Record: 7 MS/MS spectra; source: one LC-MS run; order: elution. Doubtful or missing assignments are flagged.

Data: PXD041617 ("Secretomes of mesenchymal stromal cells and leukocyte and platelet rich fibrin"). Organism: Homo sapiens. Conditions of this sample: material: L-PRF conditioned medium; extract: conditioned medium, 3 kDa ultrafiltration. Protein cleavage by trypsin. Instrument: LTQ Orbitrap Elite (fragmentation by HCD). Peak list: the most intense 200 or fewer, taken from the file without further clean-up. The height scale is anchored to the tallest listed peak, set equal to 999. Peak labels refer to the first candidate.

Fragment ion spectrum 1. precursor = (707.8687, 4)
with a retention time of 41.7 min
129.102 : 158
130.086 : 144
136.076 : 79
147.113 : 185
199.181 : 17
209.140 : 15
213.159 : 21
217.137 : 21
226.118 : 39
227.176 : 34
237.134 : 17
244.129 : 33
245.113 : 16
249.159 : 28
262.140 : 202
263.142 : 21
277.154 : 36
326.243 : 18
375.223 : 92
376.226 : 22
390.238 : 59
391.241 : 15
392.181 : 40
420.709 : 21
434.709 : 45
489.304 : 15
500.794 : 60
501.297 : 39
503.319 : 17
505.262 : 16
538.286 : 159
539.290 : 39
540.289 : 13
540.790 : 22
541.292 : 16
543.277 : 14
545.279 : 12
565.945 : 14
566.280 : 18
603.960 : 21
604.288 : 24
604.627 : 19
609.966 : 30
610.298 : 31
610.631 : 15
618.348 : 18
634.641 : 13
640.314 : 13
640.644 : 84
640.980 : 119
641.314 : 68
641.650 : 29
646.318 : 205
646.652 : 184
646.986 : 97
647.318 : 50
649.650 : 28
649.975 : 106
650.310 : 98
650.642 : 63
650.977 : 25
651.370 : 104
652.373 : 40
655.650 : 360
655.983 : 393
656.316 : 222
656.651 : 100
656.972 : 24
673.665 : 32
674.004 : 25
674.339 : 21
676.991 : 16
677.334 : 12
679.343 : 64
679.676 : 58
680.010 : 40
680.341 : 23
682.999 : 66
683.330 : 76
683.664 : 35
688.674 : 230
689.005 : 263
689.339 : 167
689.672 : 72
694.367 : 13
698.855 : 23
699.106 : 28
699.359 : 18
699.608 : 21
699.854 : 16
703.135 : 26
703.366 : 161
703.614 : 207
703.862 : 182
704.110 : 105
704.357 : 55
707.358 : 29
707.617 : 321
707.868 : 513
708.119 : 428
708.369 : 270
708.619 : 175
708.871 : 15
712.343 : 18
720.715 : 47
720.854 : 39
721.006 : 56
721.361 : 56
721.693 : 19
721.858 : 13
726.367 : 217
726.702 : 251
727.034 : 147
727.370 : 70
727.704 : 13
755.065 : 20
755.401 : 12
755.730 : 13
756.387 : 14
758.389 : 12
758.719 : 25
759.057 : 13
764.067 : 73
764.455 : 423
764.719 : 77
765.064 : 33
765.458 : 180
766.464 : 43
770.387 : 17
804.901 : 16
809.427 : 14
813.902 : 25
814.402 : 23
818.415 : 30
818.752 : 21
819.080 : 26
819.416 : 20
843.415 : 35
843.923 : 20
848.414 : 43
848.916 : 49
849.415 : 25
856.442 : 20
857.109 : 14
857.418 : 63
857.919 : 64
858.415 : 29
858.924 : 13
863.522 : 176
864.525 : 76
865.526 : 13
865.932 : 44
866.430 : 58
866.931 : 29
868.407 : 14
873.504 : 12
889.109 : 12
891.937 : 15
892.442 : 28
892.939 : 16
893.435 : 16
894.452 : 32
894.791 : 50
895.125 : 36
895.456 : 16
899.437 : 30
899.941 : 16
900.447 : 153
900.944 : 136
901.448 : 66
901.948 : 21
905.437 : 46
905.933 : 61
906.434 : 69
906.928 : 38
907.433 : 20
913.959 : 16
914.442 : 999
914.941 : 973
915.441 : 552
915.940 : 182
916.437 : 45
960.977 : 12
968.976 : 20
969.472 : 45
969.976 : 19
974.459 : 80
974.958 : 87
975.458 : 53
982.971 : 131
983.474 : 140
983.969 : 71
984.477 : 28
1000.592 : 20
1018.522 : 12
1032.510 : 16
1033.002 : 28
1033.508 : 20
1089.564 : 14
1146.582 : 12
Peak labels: 147.113 is y1 +K; 262.140 is y2 +D; 375.223 is y3 +L; 538.286 is y4 +Y; 651.370 is y5 +I; 764.455 is y6 +L; 863.522 is y7 +V; 500.794 is y8 2+ +H; 809.427 is y14 2+; 868.407 is b7; 434.709 is b7 2+; 720.854 is b12 2+; 770.387 is b13 2+ +V; 813.902 is b14 2+ +S; 857.418 is b15 2+ +S; 914.442 is b16 2+ +N; 609.966 is b16 3+; 982.971 is b17 2+ +H; 655.650 is b17 3+; 1032.510 is b18 2+ +V; 688.674 is b18 3+; 726.367 is b19 3+ +L; 764.067 is b20 3+ +I; 818.415 is b21 3+ +Y; 894.452 is b23 3+ +LD; 129.102 is y1-H2O; 130.086 is y1-NH3; 244.129 is y2-H2O; 245.113 is y2-NH3; 712.343 is b12-NH3 2+; 804.901 is b14-H2O 2+; 848.414 is b15-H2O 2+; 905.437 is b16-H2O 2+; 905.933 is b16-NH3 2+; 974.459 is b17-NH3 2+; 217.137 is a2; 703.366 is precursor-NH3 4+; 707.617 is precursor 4+; 199.181 is internal LI-CO; 209.140 is internal HV-CO; 213.159 is internal VL; 227.176 is internal LI; 237.134 is internal HV; 249.159 is internal IY-CO; 277.154 is internal IY; 326.243 is internal VLI; 390.238 is internal LIY; 392.181 is internal YLD; 489.304 is internal VLIY; 503.319 is internal LIYL; 505.262 is internal IYLD; 136.076 is imm Y; 263.142 is y2 13C; 376.226 is y3 13C; 391.241 is internal LIY 13C; 501.297 is y8 2+ 13C; 539.290 is y4 13C; 540.289 is y4 13C2; 610.298 is b16 3+ 13C; 610.631 is b16 3+ 13C2; 652.373 is y5 13C; 655.983 is b17 3+ 13C; 656.316 is b17 3+ 13C2; 656.651 is b17 3+ 13C3; 689.005 is b18 3+ 13C; 689.339 is b18 3+ 13C2; 689.672 is b18 3+ 13C3; 703.614 is precursor-NH3 4+ 13C; 703.862 is precursor-NH3 4+ 13C2; 704.110 is precursor-NH3 4+ 13C3; 707.868 is precursor 4+ 13C; 708.119 is precursor 4+ 13C2; 708.369 is precursor 4+ 13C3; 721.361 is b12 2+ 13C; 721.858 is b12 2+ 13C2; 726.702 is b19 3+ 13C; 727.034 is b19 3+ 13C2; 727.370 is b19 3+ 13C3; 765.458 is y6 13C; 766.464 is y6 13C2; 814.402 is b14 2+ 13C; 818.752 is b21 3+ 13C; 819.080 is b21 3+ 13C2; 819.416 is b21 3+ 13C3; 848.916 is b15-H2O 2+ 13C; 849.415 is b15-H2O 2+ 13C2; 857.919 is b15 2+ 13C; 858.415 is b15 2+ 13C2; 858.924 is b15 2+ 13C3; 864.525 is y7 13C; 865.526 is y7 13C2; 894.791 is b23 3+ 13C; 895.125 is b23 3+ 13C2; 895.456 is b23 3+ 13C3; 906.434 is b16-NH3 2+ 13C; 906.928 is b16-NH3 2+ 13C2; 907.433 is b16-NH3 2+ 13C3; 914.941 is b16 2+ 13C; 915.441 is b16 2+ 13C2; 915.940 is b16 2+ 13C3; 974.958 is b17-NH3 2+ 13C; 975.458 is b17-NH3 2+ 13C2; 983.474 is b17 2+ 13C; 983.969 is b17 2+ 13C2; 984.477 is b17 2+ 13C3; 1033.002 is b18 2+ 13C; 1033.508 is b18 2+ 13C2
Peptide matches:
#1 MLERSNHVSRTEVSSNHVLIYLDK at M+1 - confident, 99%
PTMs: none
Share of listed intensity explained: 77%
Protein: Alpha-2-macroglobulin (A2M, P01023)
Measured neutral mass: 2827.446 Da (M+1 peak)

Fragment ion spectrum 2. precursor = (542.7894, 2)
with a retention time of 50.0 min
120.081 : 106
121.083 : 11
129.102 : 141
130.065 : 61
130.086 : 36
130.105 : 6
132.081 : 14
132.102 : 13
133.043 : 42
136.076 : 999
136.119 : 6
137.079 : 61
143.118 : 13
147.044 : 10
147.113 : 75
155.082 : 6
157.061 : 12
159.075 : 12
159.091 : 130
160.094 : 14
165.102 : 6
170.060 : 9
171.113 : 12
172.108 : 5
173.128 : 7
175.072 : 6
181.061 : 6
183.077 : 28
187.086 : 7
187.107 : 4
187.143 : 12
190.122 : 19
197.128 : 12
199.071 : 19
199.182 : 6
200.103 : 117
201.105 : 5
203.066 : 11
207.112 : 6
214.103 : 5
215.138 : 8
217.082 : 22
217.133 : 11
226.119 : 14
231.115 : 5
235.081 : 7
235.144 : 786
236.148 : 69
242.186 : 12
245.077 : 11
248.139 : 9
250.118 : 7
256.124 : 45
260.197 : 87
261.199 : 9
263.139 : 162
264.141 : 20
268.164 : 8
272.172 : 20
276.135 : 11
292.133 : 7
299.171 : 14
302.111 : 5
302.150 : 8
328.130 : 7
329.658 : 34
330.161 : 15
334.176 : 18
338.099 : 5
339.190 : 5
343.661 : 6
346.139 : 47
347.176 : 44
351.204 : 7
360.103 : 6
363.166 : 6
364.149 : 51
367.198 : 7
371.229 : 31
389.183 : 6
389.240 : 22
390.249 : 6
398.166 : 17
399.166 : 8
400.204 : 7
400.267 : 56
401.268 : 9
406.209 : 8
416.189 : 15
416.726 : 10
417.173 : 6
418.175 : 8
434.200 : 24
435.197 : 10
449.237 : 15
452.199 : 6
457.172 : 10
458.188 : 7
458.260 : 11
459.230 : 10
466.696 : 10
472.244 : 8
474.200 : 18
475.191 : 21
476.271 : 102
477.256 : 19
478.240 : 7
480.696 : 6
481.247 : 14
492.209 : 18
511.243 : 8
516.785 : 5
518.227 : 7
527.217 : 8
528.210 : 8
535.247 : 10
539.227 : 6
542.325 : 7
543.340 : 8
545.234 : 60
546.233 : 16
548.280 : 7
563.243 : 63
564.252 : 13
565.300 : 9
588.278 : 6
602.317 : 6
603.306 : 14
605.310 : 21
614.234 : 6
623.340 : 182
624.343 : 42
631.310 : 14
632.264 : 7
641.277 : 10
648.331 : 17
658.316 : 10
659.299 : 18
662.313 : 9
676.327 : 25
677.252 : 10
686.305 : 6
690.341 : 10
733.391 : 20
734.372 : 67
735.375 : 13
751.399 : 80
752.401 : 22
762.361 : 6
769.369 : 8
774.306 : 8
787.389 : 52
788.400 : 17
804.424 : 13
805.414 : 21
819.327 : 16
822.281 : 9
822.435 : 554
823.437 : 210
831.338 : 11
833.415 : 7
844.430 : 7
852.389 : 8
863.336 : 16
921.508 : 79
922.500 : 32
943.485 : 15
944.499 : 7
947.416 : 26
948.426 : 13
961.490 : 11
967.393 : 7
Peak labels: 147.113 is y1 +K; 260.197 is y2 +I; 389.240 is y3 +E; 476.271 is y4 +S; 623.340 is y5 +F; 751.399 is y6 +Q; 822.435 is y7 +A; 921.508 is y8 +V; 263.139 is b2 +YV; 334.176 is b3 +A; 129.102 is y1-H2O; 130.086 is y1-NH3; 242.186 is y2-H2O; 371.229 is y3-H2O; 458.260 is y4-H2O; 733.391 is y6-H2O; 734.372 is y6-NH3; 367.198 is y6-H2O 2+; 804.424 is y7-H2O; 805.414 is y7-NH3; 235.144 is a2; 143.118 is internal VA-CO; 171.113 is internal VA; 172.108 is internal AQ-CO; 199.071 is internal SE-H2O; 200.103 is internal AQ; 217.082 is internal SE; 248.139 is internal QF-CO; 276.135 is internal QF; 299.171 is internal VAQ; 346.139 is internal FSE-H2O; 363.166 is internal QFS; 364.149 is internal FSE; 434.200 is internal AQFS; 492.209 is internal QFSE; 120.081 is imm F; 136.076 is imm Y; 121.083 is imm F 13C; 130.105 is y1-H2O 13C; 137.079 is imm Y 13C; 201.105 is internal AQ 13C; 236.148 is a2 13C; 261.199 is y2 13C; 264.141 is b2 13C; 624.343 is y5 13C; 735.375 is y6-NH3 13C; 752.401 is y6 13C; 823.437 is y7 13C
Peptide matches:
#1 YVAQFSEIK - confident, 99%
PTMs: none
Precursor mass error: +3.9 ppm
Share of listed intensity explained: 72%
Protein: Bridging integrator 2 (BIN2, Q9UBW5)
Measured neutral mass: 1083.564 Da

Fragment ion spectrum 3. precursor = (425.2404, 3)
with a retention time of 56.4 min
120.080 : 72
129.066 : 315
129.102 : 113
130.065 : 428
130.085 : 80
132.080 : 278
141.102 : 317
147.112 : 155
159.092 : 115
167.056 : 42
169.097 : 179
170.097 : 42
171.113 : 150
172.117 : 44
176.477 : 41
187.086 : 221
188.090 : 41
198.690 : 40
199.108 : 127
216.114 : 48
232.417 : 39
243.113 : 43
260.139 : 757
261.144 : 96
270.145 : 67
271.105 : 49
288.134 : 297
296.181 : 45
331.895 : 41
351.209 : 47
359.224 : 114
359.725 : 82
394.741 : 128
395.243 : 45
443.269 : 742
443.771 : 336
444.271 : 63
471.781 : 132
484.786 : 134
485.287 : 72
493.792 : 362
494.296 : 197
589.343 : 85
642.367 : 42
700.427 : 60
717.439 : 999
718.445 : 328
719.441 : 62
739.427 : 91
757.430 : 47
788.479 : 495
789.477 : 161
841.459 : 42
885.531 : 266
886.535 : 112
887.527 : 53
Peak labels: 147.112 is y1 +K; 717.439 is y6; 359.224 is y6 2+; 788.479 is y7 +A; 394.741 is y7 2+; 885.531 is y8 +P; 443.269 is y8 2+; 493.792 is y9 2+ +T; 288.134 is b2 +TW; 129.102 is y1-H2O; 130.085 is y1-NH3; 484.786 is y9-H2O 2+; 260.139 is a2; 141.102 is internal PA-CO; 169.097 is internal PA; 171.113 is internal IG; 199.108 is internal TP; 270.145 is internal TPA; 120.080 is imm F; 159.092 is imm W; 172.117 is internal IG 13C; 261.144 is a2 13C; 359.725 is y6 2+ 13C; 395.243 is y7 2+ 13C; 443.771 is y8 2+ 13C; 444.271 is y8 2+ 13C2; 485.287 is y9-H2O 2+ 13C; 494.296 is y9 2+ 13C; 718.445 is y6 13C; 789.477 is y7 13C; 886.535 is y8 13C
Peptide matches:
#1 TWTPAPRIGFK - confident, 99%
PTMs: none
Precursor mass error: +1.2 ppm
Share of listed intensity explained: 75%
Protein: Fibronectin (FN1, P02751)
Measured neutral mass: 1272.699 Da

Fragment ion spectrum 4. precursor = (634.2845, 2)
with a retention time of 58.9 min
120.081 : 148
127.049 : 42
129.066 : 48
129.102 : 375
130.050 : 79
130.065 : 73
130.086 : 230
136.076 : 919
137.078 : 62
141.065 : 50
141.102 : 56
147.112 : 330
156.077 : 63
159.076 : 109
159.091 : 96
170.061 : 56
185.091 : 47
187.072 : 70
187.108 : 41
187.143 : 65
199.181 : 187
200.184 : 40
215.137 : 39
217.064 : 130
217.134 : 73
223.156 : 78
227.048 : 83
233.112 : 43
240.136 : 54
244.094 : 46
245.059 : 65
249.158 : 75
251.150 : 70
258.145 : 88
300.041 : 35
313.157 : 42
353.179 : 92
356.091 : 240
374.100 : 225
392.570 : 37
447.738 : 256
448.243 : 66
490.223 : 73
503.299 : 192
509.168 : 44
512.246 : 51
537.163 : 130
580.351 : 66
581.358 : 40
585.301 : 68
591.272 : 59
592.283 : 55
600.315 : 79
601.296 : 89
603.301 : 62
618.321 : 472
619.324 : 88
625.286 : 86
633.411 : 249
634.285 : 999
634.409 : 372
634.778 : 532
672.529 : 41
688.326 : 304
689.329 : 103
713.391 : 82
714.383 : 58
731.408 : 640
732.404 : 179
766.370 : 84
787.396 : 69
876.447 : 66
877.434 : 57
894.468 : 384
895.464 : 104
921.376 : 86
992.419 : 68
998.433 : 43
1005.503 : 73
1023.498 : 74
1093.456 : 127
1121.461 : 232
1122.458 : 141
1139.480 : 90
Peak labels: 147.112 is y1 +K; 503.299 is y4 +RAE; 618.321 is y5 +D; 731.408 is y6 +L; 894.468 is y7 +Y; 447.738 is y7 2+; 1023.498 is y8 +E; 245.059 is b2 +C[+39.9949]T; 374.100 is b3 +E; 537.163 is b4 +Y; 921.376 is b7 +LDR; 992.419 is b8 +A; 1121.461 is b9 +E; 129.102 is y1-H2O; 130.086 is y1-NH3; 258.145 is y2-H2O; 600.315 is y5-H2O; 601.296 is y5-NH3; 713.391 is y6-H2O; 714.383 is y6-NH3; 876.447 is y7-H2O; 877.434 is y7-NH3; 1005.503 is y8-H2O; 227.048 is b2-H2O; 356.091 is b3-H2O; 217.064 is a2; 509.168 is a4; 1093.456 is a9; 625.286 is precursor-H2O 2+; 634.285 is precursor 2+; 136.076 is imm Y; 137.078 is imm Y 13C; 448.243 is y7 2+ 13C; 619.324 is y5 13C; 895.464 is y7 13C; 1122.458 is b9 13C
Peptide matches:
#1 C[+39.9949]TEYLDRAEK - leaning, 75%
Measured neutral mass: 1266.554 Da

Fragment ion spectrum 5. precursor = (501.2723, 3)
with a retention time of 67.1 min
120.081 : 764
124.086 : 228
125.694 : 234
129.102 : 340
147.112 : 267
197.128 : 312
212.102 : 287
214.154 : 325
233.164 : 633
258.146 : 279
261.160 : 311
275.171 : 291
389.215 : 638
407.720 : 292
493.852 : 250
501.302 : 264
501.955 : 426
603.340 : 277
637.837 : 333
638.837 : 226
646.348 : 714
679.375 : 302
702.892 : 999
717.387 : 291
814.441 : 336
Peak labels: 147.112 is y1 +K; 275.171 is y2 +Q; 603.340 is y5 +SQL; 717.387 is y6 +N; 814.441 is y7 +P; 407.720 is y7 2+; 261.160 is b2 +FL; 389.215 is b3 +Q; 129.102 is y1-H2O; 258.146 is y2-NH3; 233.164 is a2; 212.102 is internal PN; 120.081 is imm F
Peptide matches:
#1 FLQIGEPNSQLQK - confident, 99%
PTMs: none
Precursor mass error: +0.9 ppm
Share of listed intensity explained: 52%
Protein: Carbonic anhydrase 13 (CA13, Q8N1Q1)
Measured neutral mass: 1500.795 Da

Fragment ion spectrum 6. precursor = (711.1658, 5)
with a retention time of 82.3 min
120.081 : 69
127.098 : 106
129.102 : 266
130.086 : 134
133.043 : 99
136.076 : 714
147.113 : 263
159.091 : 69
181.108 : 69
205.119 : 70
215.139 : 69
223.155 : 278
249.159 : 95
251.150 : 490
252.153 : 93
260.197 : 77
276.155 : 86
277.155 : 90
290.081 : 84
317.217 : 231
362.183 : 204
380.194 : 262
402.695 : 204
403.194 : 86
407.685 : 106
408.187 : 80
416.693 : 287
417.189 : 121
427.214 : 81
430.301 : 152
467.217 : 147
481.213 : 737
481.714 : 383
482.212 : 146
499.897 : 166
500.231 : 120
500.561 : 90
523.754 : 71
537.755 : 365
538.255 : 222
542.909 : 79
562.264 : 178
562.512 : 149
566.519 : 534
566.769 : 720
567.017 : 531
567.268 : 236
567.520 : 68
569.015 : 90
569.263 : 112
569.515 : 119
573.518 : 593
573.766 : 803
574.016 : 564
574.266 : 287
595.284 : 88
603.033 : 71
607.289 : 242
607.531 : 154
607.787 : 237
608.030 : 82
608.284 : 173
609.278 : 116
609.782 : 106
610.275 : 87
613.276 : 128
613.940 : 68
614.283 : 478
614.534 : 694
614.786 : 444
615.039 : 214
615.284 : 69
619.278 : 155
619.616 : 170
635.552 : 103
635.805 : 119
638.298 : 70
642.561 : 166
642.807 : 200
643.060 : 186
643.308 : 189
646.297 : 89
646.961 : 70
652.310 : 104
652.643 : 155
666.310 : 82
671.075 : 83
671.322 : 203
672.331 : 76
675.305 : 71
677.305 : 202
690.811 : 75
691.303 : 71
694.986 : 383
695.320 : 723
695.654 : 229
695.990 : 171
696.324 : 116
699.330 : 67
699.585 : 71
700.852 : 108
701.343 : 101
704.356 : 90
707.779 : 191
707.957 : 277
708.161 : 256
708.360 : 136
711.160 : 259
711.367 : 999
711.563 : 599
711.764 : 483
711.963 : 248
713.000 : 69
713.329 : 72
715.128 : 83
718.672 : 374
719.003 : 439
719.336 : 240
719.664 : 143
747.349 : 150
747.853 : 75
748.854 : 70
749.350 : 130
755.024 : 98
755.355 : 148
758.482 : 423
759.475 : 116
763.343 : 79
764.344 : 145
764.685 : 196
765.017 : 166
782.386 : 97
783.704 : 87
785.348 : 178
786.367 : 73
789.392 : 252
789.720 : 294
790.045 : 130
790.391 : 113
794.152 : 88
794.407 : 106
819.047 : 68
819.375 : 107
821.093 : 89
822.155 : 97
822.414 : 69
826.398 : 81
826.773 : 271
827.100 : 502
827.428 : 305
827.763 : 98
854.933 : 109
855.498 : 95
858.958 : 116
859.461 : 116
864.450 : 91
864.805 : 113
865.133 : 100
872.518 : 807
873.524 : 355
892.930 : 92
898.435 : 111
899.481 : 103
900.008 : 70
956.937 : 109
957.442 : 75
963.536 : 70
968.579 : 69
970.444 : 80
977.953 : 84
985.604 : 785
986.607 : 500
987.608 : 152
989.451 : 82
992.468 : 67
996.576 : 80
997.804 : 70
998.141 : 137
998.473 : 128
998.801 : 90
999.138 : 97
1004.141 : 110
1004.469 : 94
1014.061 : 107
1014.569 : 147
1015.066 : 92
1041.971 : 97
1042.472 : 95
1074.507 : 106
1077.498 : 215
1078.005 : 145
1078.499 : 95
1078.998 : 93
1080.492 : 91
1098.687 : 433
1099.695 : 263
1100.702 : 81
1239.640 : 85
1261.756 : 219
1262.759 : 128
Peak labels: 147.113 is y1 +K; 260.197 is y2 +L; 317.217 is y3 +G; 430.301 is y4 +L; 758.482 is y8; 872.518 is y9 +N; 985.604 is y10 +L; 1098.687 is y11 +I; 1261.756 is y12 +Y; 963.536 is y18 2+; 1014.061 is y19 2+ +T; 794.407 is y22 3+ +C[+57.0215]GH; 1239.640 is y23 2+ +P; 826.773 is y23 3+; 864.450 is y24 3+ +L; 251.150 is b2 +HL; 380.194 is b3 +E; 695.320 is b6 +PMS; 416.693 is b7 2+ +H; 481.213 is b8 2+ +E; 1074.507 is b9 +L; 537.755 is b9 2+; 666.310 is b11 2+ +PC[+57.0215]; 763.343 is b13 2+ +GH; 542.909 is b14 3+ +T; 619.278 is b16 3+ +QT; 977.953 is b17 2+ +V; 652.310 is b17 3+; 1041.971 is b18 2+ +Q; 694.986 is b18 3+; 1077.498 is b19 2+ +A; 718.672 is b19 3+; 764.344 is b20 3+ +H; 129.102 is y1-H2O; 130.086 is y1-NH3; 855.498 is y9-NH3; 968.579 is y10-NH3; 362.183 is b3-H2O; 677.305 is b6-H2O; 407.685 is b7-H2O 2+; 223.155 is a2; 711.160 is precursor 5+; 215.139 is internal TL; 249.159 is internal YI-CO; 277.155 is internal YI; 133.043 is imm C(cam); 136.076 is imm Y; 252.153 is b2 13C; 408.187 is b7-H2O 2+ 13C; 481.714 is b8 2+ 13C; 482.212 is b8 2+ 13C2; 538.255 is b9 2+ 13C; 619.616 is b16 3+ 13C; 652.643 is b17 3+ 13C; 696.324 is b6 13C; 711.367 is precursor 5+ 13C; 711.563 is precursor 5+ 13C2; 711.764 is precursor 5+ 13C3; 719.003 is b19 3+ 13C; 719.336 is b19 3+ 13C2; 764.685 is b20 3+ 13C; 765.017 is b20 3+ 13C2; 827.100 is y23 3+ 13C; 827.428 is y23 3+ 13C2; 827.763 is y23 3+ 13C3; 873.524 is y9 13C; 986.607 is y10 13C; 987.608 is y10 13C2; 1014.569 is y19 2+ 13C; 1015.066 is y19 2+ 13C2; 1042.472 is b18 2+ 13C; 1078.005 is b19 2+ 13C; 1078.499 is b19 2+ 13C2; 1078.998 is b19 2+ 13C3; 1099.695 is y11 13C; 1100.702 is y11 13C2; 1262.759 is y12 13C
Peptide matches:
#1 HLEPMSHELPC[+57.0215]GHTQTVQAHYILNGGTLLGLK - confident, 99%
PTMs: carbamidomethylation on C11
Precursor mass error: +3.2 ppm
Share of listed intensity explained: 50%
Protein: Alpha-2-macroglobulin (A2M, P01023)
Measured neutral mass: 3550.793 Da

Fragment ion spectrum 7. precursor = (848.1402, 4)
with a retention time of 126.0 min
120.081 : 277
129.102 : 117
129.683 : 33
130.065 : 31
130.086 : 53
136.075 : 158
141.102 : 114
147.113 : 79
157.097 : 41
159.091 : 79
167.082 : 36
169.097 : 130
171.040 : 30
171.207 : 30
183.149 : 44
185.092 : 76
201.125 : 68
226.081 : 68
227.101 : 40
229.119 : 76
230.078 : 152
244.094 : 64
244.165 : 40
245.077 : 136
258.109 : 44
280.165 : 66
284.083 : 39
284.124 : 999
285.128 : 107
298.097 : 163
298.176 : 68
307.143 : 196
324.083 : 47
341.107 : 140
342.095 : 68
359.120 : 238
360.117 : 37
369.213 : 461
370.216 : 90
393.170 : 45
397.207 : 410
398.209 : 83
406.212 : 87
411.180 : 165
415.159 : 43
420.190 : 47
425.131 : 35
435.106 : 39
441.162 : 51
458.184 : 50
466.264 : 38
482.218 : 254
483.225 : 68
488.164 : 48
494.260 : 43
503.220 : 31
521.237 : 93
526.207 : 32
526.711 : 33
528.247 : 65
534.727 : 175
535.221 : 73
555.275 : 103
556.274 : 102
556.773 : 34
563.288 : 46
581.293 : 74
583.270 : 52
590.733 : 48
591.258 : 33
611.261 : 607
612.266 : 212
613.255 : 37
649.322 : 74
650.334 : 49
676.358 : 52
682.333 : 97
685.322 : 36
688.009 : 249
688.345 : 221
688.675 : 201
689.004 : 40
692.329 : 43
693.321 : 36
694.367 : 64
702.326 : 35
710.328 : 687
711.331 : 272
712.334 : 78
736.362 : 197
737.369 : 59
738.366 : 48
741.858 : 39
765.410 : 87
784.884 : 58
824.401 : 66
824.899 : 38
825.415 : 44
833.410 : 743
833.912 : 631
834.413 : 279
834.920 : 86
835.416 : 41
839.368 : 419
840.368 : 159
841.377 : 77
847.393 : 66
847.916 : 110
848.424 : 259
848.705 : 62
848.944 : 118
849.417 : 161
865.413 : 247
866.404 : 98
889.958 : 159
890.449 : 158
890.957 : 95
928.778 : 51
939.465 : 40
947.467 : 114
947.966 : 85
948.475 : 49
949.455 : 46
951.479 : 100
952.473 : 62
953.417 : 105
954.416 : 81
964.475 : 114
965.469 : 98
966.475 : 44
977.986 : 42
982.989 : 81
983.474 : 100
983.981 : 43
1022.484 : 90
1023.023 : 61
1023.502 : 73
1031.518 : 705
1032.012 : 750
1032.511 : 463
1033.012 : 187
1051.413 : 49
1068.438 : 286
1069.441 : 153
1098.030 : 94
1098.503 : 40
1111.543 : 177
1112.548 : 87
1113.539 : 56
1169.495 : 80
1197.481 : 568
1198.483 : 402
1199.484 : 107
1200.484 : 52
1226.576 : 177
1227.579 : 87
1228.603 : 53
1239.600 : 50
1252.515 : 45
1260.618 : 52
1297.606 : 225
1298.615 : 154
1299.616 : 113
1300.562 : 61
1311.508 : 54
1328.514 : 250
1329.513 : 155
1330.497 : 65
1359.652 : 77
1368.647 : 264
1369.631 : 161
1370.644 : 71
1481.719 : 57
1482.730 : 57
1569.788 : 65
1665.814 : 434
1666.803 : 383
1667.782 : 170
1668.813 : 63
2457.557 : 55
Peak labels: 147.113 is y1 +K; 307.143 is y2 +C[+57.0215]; 406.212 is y3 +V; 521.237 is y4 +D; 736.362 is y6 +SK; 865.413 is y7 +E; 964.475 is y8 +V; 1111.543 is y9 +F; 1226.576 is y10 +D; 1297.606 is y11 +A; 1368.647 is y12 +A; 1481.719 is y13 +L; 784.884 is y14 2+ +S; 1665.814 is y15 +P; 833.410 is y15 2+; 889.958 is y16 2+ +L; 947.467 is y17 2+ +D; 982.989 is y18 2+ +A; 1031.518 is y19 2+ +P; 688.009 is y19 3+; 298.097 is b2 +HC[+57.0215]; 411.180 is b3 +I; 482.218 is b4 +A; 611.261 is b5 +E; 710.328 is b6 +V; 839.368 is b7 +E; 420.190 is b7 2+; 953.417 is b8 +N; 1068.438 is b9 +D; 534.727 is b9 2+; 1197.481 is b10 +E; 1328.514 is b11 +M; 129.102 is y1-H2O; 130.086 is y1-NH3; 824.401 is y15-H2O 2+; 393.170 is b3-H2O; 1051.413 is b9-NH3; 526.207 is b9-NH3 2+; 590.733 is b10-NH3 2+; 1311.508 is b11-NH3; 682.333 is a6; 1169.495 is a10; 141.102 is internal PA-CO; 157.097 is internal PS-CO; 167.082 is internal PS-H2O; 169.097 is internal PA; 185.092 is internal PS; 201.125 is internal SL; 226.081 is internal EN-H2O; 229.119 is internal EV; 230.078 is internal ND; 244.094 is internal EN; 245.077 is internal DE; 258.109 is internal AAD; 280.165 is internal LPS-H2O; 284.124 is internal PAD; 298.176 is internal LPS; 341.107 is internal END-H2O; 359.120 is internal END; 369.213 is internal PSLA; 397.207 is internal PADL; 458.184 is internal VEND; 488.164 is internal ENDE; 494.260 is internal PADLP; 555.275 is internal PSLAAD; 581.293 is internal PADLPS; 120.081 is imm F; 285.128 is internal PAD 13C; 370.216 is internal PSLA 13C; 398.209 is internal PADL 13C; 483.225 is b4 13C; 526.711 is b9-NH3 2+ 13C; 612.266 is b5 13C; 688.345 is y19 3+ 13C; 688.675 is y19 3+ 13C2; 689.004 is y19 3+ 13C3; 711.331 is b6 13C; 712.334 is b6 13C2; 737.369 is y6 13C; 824.899 is y15-H2O 2+ 13C; 833.912 is y15 2+ 13C; 834.413 is y15 2+ 13C2; 834.920 is y15 2+ 13C3; 840.368 is b7 13C; 841.377 is b7 13C2; 947.966 is y17 2+ 13C; 948.475 is y17 2+ 13C2; 954.416 is b8 13C; 1032.012 is y19 2+ 13C; 1032.511 is y19 2+ 13C2; 1033.012 is y19 2+ 13C3; 1069.441 is b9 13C; 1112.548 is y9 13C; 1198.483 is b10 13C; 1199.484 is b10 13C2; 1200.484 is b10 13C3; 1227.579 is y10 13C; 1298.615 is y11 13C; 1299.616 is y11 13C2; 1329.513 is b11 13C; 1482.730 is y13 13C
Peptide matches:
#1 HC[+57.0215]IAEVENDEMPADLPSLAADFVESKDVC[+57.0215]K - confident, 99%
PTMs: carbamidomethylation on C2 and carbamidomethylation on C29
Precursor mass error: +1.6 ppm
Share of listed intensity explained: 77%
Protein: Albumin (ALB, P02768)
Measured neutral mass: 3388.532 Da